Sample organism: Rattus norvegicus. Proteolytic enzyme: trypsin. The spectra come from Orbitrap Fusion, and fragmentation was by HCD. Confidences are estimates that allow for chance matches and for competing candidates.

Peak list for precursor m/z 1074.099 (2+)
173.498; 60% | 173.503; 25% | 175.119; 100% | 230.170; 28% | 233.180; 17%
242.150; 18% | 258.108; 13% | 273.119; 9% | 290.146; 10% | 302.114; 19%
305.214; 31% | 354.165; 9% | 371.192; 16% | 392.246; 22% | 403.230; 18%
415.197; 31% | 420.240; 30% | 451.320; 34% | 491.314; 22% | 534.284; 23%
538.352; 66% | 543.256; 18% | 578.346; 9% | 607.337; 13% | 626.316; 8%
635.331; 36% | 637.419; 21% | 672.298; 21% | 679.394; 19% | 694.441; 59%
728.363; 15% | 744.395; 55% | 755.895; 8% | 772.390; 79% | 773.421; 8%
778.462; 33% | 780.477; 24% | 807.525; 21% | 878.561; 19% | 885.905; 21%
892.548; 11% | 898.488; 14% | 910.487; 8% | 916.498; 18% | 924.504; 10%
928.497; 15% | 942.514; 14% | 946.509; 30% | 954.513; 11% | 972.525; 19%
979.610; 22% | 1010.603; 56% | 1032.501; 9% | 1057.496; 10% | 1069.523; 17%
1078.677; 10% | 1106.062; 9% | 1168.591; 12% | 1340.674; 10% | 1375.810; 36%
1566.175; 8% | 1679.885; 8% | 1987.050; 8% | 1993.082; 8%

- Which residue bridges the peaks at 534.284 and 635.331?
  The distance between the peaks is 101.047, which fits the residue mass of threonine (T), 101.048.

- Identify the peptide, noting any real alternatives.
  {"(tmtpro)-DNTHPAEVTALGVSK(tmtpro)": 0.99}

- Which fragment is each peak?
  {"internal ALG": 242.150, "whole tag": 305.214, "a_1": 392.246, "b_1": 420.240, "y_1": 451.320, "b_2": 534.284, "y_2": 538.352, "a_3": 607.337, "b_9-H2O 2+": 626.316, "b_3": 635.331, "y_3": 637.419, "y_4": 694.441, "a_4": 744.395, "b_12 2+": 755.895, "b_4": 772.390, "y_5": 807.525, "y_6": 878.561, "y_7": 979.610, "b_7": 1069.523, "y_8": 1078.677, "b_8": 1168.591, "b_10": 1340.674, "y_11": 1375.810}

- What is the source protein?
  WD repeat and FYVE domain-containing protein 3 (Wdfy3, A0A8I6A7K7), residues 3405 to 3419 (other genes whose proteins hold it: 1).